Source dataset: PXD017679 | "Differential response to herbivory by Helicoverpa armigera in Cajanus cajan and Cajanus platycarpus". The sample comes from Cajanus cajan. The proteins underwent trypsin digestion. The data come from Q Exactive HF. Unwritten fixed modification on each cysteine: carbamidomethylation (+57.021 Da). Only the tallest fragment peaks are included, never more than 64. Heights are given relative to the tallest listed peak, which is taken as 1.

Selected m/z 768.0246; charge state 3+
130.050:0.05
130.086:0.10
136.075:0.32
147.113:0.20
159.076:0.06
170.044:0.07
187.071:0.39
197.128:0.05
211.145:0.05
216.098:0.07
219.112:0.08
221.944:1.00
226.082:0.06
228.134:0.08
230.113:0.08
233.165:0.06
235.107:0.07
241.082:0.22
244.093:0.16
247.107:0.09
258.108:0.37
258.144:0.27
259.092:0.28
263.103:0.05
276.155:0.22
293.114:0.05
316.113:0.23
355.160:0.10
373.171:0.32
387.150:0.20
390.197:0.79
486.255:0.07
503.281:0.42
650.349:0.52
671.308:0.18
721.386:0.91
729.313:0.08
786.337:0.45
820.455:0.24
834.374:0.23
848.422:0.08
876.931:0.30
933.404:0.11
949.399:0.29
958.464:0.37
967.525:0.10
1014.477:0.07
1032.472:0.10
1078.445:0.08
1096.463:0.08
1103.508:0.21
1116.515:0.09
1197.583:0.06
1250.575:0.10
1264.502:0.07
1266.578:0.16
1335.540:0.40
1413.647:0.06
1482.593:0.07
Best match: AGEEYGGGRDLN(deam)DFVAFINEK, probability 95%
Elemental formula: C101H148N26O36
Precursor error: -1.3 ppm
Matched intensity: 68%
Protein: protein disulfide-isomerase (KK1_006895, A0A151U4K6)
Residues: 231-251
Organism: Cajanus cajan
Neutral mass: 2301.052 Da
Assigned peaks: [(130.086, "y1-NH3"), (136.075, "imm. Y"), (147.113, "y1"), (159.076, "int. GE-CO"), (187.071, "int. GE"), (216.098, "int. NE-CO"), (219.112, "int. AF"), (226.082, "int. NE-H2O"), (228.134, "int. IN"), (230.113, "a3"), (235.107, "int. DF-CO"), (241.082, "int. EE-H2O"), (244.093, "int. NE"), (258.108, "b3"), (258.144, "y2-H2O"), (259.092, "int. EE"), (263.103, "int. DF"), (276.155, "y2"), (293.114, "int. EY"), (316.113, "int. GEE"), (373.171, "y3-NH3"), (387.150, "b4"), (390.197, "y3"), (486.255, "y4-NH3"), (503.281, "y4"), (650.349, "y5"), (721.386, "y6"), (820.455, "y7"), (848.422, "y15++"), (876.931, "y16++"), (958.464, "y17++"), (967.525, "y8"), (1014.477, "y18-NH3++"), (1197.583, "y10"), (1335.540, "b13")]